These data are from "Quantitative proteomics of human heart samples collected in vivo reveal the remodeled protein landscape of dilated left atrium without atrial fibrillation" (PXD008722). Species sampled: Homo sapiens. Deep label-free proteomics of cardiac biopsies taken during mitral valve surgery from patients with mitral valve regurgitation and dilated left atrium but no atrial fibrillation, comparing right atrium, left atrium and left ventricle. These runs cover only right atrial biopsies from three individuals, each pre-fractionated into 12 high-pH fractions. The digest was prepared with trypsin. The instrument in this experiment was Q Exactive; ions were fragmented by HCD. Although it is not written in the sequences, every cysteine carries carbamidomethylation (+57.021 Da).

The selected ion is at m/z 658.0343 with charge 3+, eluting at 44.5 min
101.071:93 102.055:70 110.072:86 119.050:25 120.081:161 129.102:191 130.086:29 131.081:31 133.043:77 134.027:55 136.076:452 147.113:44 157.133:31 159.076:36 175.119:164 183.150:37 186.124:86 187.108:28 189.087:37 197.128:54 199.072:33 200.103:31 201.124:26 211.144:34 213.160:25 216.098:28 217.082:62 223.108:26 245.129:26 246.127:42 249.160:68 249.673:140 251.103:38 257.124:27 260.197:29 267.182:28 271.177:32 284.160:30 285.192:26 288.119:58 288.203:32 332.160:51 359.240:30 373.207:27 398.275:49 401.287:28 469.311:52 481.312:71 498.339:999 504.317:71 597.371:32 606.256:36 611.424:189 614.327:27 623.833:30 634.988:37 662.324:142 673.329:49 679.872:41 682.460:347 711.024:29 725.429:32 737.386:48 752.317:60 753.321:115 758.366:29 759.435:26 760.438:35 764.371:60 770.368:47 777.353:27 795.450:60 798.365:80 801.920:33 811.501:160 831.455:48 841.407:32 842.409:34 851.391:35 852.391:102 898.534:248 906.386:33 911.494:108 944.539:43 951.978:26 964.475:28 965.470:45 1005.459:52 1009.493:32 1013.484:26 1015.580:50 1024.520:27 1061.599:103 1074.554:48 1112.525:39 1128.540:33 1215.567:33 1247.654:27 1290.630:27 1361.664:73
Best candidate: GKVLAQQGEYSEAIPILR
P(correct): 99%
Formula: C88H146N24O27
Theoretical neutral mass: 1971.0789 Da
Precursor mass error: +1.1 ppm
Explained intensity: 58%
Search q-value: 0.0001
Protein match: Peptidyl-prolyl cis-trans isomerase FKBP8 (FKBP8, Q14318)
Species: Homo sapiens
Residues the ladder does not order: G1-K2, G8-E9
Peak annotations: immonium Q (101.07), immonium E (102.06), immonium Y (136.08), y(1) (175.12), internal-IP-28 (183.15), b(2) (186.12), internal-SE-28 (189.09), internal-SE-18 (199.07), internal-AQ (200.10), internal-IP (211.14), internal-VL (213.16), internal-SE (217.08), internal-YS-28 (223.11), y(4)^2+ (249.67), internal-YS (251.10), internal-QQ (257.12), b(3)-18 (267.18), y(2)-17 (271.18), b(3) (285.19), internal-SEA (288.12), y(2) (288.20), b(4) (398.28), y(3) (401.29), b(5) (469.31), y(4)-17 (481.31), y(4) (498.34), b(6) (597.37), y(5) (611.42), y(6) (682.46), b(7) (725.43), y(7) (811.50), y(8) (898.53), b(9) (911.49), y(9) (1061.60), b(10) (1074.55), y(11) (1247.65), b(12) (1290.63), b(13) (1361.66)